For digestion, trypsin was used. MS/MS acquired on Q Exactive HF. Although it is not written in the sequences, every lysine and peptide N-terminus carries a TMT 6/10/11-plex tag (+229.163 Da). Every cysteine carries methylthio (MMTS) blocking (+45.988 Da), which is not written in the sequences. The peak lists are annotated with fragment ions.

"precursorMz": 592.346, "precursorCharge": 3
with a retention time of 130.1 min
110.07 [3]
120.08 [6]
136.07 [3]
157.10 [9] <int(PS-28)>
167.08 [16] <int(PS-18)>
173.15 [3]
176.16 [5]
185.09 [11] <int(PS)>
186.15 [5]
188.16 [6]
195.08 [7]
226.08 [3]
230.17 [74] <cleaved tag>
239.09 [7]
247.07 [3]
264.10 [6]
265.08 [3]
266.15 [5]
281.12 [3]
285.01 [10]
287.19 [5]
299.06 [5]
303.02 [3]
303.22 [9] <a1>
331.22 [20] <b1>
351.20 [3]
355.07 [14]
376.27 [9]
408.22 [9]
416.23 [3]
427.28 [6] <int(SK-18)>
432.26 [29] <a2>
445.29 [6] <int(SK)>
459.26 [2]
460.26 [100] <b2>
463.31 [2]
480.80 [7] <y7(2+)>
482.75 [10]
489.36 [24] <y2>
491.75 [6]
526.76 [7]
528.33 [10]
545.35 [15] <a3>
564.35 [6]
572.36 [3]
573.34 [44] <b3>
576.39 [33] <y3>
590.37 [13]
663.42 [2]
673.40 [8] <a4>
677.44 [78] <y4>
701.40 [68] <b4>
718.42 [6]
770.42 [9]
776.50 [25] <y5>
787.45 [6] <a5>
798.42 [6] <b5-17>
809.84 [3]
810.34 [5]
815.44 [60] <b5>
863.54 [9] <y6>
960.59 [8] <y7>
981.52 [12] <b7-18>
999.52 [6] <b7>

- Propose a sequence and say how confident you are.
  TEIQNPSVTSKI - 0.99

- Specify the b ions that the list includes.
  b1, b2, b3, b4, b5 and b7.

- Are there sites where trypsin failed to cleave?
  1 missed, following K11.